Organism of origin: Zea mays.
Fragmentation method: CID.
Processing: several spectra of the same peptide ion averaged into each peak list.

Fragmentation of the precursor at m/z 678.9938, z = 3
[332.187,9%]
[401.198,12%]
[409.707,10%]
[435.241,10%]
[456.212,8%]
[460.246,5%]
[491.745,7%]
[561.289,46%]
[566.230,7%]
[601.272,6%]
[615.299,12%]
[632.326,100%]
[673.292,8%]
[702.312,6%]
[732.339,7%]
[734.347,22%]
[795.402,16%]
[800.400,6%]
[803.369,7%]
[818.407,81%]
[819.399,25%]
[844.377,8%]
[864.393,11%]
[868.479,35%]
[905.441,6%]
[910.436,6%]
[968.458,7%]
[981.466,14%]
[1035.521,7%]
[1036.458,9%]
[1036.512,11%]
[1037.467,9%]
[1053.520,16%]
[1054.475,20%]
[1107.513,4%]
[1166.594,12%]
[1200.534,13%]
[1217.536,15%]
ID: SVHATLWDGSYWATQQGK
Reliability: 0.90
Mods: none
Monoisotopic mass: 2033.9595 Da
Matched intensity: 66%
Cleavages seen: 8 of 17
Residues whose order the peaks leave open: S1-W7, G9-S10, Q16-K18
Fragment annotation: y3 = 332.187; y7-NH3++ = 401.198; y7++ = 409.707; y4 = 460.246; y5 = 561.289; y6-NH3 = 615.299; y6 = 632.326; b12++ = 702.312; b7 = 795.402; y7-H2O = 800.400; y7 = 818.407; y7 isotope = 819.399; b8 = 910.436; y8 = 981.466; b10-H2O = 1036.458; b10-H2O isotope = 1037.467; b10 = 1054.475; y10-H2O = 1107.513; b11 = 1217.536